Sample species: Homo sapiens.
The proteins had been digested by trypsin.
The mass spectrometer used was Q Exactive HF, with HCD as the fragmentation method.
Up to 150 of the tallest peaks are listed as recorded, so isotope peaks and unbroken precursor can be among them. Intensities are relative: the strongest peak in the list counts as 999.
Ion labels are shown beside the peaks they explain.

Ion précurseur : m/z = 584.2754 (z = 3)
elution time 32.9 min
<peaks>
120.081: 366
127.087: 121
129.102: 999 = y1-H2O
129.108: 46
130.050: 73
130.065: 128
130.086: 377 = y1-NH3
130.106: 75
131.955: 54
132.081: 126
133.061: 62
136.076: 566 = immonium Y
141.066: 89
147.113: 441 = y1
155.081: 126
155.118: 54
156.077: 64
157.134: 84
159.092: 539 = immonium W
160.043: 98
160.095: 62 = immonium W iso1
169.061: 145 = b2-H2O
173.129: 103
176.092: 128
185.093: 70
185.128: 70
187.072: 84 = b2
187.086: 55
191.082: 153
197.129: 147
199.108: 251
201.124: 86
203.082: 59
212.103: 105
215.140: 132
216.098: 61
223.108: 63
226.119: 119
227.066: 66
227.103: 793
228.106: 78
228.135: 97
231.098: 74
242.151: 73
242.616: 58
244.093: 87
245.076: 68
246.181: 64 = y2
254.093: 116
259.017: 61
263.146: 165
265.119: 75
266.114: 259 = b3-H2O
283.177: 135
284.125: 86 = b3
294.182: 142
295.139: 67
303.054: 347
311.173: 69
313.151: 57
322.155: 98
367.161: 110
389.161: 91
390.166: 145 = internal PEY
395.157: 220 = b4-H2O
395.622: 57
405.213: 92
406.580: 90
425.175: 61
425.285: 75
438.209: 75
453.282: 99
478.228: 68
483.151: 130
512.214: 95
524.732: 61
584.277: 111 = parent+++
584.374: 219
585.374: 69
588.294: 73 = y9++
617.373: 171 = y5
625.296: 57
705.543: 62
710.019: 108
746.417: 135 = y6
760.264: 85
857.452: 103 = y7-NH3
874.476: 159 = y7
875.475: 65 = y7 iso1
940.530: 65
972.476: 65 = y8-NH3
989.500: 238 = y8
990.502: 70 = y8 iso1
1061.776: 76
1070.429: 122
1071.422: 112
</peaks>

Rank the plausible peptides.
EGPEYWDQETRNVK [0.99]

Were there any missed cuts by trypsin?
Count: 1. Location: after R11.

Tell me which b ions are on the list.
b2 and b3.